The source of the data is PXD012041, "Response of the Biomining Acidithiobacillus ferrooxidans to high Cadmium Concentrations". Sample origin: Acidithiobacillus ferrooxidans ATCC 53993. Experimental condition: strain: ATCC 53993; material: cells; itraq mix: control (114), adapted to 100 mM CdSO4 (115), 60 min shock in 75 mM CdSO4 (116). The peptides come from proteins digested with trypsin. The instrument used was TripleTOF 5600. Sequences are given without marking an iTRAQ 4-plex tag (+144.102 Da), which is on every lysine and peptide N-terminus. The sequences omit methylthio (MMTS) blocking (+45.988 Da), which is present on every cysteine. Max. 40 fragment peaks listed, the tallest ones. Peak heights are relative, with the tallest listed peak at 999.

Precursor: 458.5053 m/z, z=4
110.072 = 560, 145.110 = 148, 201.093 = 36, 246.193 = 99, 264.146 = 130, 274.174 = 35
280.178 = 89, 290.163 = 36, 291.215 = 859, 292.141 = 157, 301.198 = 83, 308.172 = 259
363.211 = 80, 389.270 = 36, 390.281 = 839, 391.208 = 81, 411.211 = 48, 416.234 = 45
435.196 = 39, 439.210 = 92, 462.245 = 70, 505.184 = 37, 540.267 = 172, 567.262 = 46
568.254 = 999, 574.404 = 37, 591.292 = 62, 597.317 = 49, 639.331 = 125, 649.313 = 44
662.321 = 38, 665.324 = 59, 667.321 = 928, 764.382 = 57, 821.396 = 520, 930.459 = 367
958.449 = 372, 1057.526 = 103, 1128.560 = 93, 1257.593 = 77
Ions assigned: {"b3": 568.254, "b4": 667.321, "y1": 291.215, "y2": 390.281, "imm. H": 110.072, "b6": 821.396, "b7": 958.449, "a7": 930.459, "b1": 308.172, "a3": 540.267, "int(PGH)": 292.141, "whole tag": 145.110, "a4": 639.331, "b8": 1057.526, "b9": 1128.560, "b2": 439.210, "a1": 280.178, "int(VPGH)": 391.208, "b10": 1257.593, "int(PGHVA)": 462.245, "b5": 764.382, "a2": 411.211, "b4-H2O": 649.313, "y4": 574.404}
Likeliest peptide: YMEVPGHVAEAIVK - 99%
Explained intensity: 89%; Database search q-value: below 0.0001; Taxon: Acidithiobacillus ferrooxidans